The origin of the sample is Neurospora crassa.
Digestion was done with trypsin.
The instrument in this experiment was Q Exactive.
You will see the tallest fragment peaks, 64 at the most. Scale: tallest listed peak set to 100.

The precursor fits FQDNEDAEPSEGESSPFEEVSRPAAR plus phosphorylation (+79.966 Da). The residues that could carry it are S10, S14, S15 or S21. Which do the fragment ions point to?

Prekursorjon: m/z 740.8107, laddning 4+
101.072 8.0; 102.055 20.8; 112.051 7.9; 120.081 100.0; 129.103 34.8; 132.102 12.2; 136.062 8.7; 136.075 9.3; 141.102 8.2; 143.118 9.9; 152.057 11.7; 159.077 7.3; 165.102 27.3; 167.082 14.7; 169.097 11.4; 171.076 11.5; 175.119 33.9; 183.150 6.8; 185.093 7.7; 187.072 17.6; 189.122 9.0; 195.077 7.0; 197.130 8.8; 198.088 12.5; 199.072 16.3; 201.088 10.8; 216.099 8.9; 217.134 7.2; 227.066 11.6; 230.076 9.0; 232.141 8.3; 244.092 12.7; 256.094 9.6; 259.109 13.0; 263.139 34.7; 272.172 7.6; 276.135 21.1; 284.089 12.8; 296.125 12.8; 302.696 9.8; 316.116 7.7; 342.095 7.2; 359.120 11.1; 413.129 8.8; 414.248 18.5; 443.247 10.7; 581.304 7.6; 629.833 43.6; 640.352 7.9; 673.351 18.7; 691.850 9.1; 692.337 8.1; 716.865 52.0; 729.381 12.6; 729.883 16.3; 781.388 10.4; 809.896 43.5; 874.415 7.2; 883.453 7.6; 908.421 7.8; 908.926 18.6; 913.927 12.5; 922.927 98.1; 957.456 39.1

It is on S10, making the peptide FQDNEDAEPS(ph)EGESSPFEEVSRPAAR. There is a fit between y13++ at 716.865, y14++ at 781.388 and y15++ at 809.896 and S10, and none between y13++ at 716.865, y14++ at 781.388 and y15++ at 809.896 and S14. There is a fit between y12++ at 673.351, y13++ at 716.865 and y15++ at 809.896 and S10, and none between y12++ at 673.351, y13++ at 716.865 and y15++ at 809.896 and S15. The assignment to S10 agrees with y11++ at 629.833, y13++ at 716.865 and y15++ at 809.896, while the assignment to S21 does not.

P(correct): 99%
Peak assignments:
101.072: immonium Q
102.055: immonium E
120.081: immonium F
141.102: int PA-CO
159.077: int DA-CO
167.082: int SP-H2O
169.097: int PA
175.119: y1+
185.093: int SP
187.072: int DA
201.088: int AE
216.099: int QD-CO
230.076: int DN
244.092: int QD
259.109: b2-NH3+
276.135: b2+
316.116: int EDA
359.120: int DNE
414.248: y4+
443.247: y8++
581.304: y10++
629.833: y11++
640.352: y6-NH3+
673.351: y12++
716.865: y13++
781.388: y14++
809.896: y15++
874.415: y16++
908.926: y17-H3PO4++
957.456: y18-H3PO4++